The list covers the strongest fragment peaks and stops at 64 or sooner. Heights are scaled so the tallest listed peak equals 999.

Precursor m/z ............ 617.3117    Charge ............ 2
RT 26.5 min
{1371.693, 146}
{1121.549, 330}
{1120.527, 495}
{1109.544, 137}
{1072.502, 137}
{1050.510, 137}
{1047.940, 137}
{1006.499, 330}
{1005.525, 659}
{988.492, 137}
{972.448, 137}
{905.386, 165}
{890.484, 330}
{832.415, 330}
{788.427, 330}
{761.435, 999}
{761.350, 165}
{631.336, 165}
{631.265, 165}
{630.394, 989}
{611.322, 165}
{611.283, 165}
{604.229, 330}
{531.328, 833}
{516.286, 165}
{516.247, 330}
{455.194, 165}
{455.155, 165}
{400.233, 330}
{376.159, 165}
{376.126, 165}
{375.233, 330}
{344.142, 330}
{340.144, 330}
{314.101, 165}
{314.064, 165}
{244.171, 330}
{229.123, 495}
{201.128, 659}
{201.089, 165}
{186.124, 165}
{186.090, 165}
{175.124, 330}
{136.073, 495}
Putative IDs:
1. LDDEMVGVVTR 99%
Intensity explained: 35% | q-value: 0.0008 | Precursor neutral mass: 1232.609 Da
Identified fragments: 375.233 (y3), 531.328 (y5), 630.394 (y6), 761.435 (y7), 890.484 (y8), 1120.527 (y10), 344.142 (b3), 604.229 (b5), 988.492 (y9-17)

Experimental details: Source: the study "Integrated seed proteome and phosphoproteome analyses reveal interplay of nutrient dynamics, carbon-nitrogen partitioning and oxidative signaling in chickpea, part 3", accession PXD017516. This sample is of Cicer arietinum origin. Protein cleavage by trypsin. The instrument used was TripleTOF 6600.